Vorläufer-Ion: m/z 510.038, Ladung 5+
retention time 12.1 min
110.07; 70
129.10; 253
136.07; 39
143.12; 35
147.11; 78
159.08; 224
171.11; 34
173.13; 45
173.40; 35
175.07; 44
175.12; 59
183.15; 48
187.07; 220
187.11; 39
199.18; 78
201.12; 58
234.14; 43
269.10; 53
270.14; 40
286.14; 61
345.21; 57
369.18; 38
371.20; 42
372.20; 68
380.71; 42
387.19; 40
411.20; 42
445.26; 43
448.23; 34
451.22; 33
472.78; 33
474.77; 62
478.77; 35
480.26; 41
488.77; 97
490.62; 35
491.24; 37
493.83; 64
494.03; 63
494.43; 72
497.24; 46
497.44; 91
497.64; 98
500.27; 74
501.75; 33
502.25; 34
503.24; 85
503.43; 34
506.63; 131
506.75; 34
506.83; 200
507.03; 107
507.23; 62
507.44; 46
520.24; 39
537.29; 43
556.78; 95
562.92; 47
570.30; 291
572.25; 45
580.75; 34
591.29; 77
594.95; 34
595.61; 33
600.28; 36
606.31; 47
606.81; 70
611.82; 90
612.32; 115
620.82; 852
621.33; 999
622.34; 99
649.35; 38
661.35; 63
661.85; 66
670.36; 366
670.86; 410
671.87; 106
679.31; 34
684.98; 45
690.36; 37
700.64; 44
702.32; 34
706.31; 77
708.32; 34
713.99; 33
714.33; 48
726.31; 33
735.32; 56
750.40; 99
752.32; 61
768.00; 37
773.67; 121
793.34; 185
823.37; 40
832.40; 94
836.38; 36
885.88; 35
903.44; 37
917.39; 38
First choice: KVDSGEERNEQEREIM(ox)NDHSK (confidence 0.90)
PTMs: oxidation on M16
Formula: C100H164N34O42S
Calculated monoisotopic mass: 2545.1463 Da
Matched intensity: 18%
Bonds covered: 9 of 20
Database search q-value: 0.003
Protein match: SWI/SNF complex subunit SWI3 (SWI3, P32591)
Protein positions: 260-280
Interpreted peaks: 110.07 is imm. H, 129.10 is y(1)-H2O, 147.11 is y(1), 234.14 is y(2), 371.20 is y(3), 451.22 is b(8)++, 497.24 is precursor-CH4SO^5, 497.44 is precursor-CH4SO^5 13C, 497.64 is precursor-CH4SO^5 13C2, 506.63 is precursor-NH3^5, 506.83 is precursor-NH3^5 13C, 507.03 is precursor-NH3^5 13C2, 507.23 is precursor-NH3^5 13C3, 562.92 is b(14)+++, 600.28 is y(5), 706.31 is y(17)+++, 735.32 is y(18)+++, 773.67 is y(19)+++, 823.37 is y(13)++

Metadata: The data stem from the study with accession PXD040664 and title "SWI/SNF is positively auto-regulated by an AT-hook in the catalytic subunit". The biological material was derived from Saccharomyces cerevisiae. Conditions of this sample: material: purified SWI/SNF complex bound to nucleosomes; treatment: BS3 crosslinking; dose: 115 uM BS3; time: 2 h crosslinking. Digestion enzyme: trypsin. Acquired on LTQ Orbitrap Elite with HCD.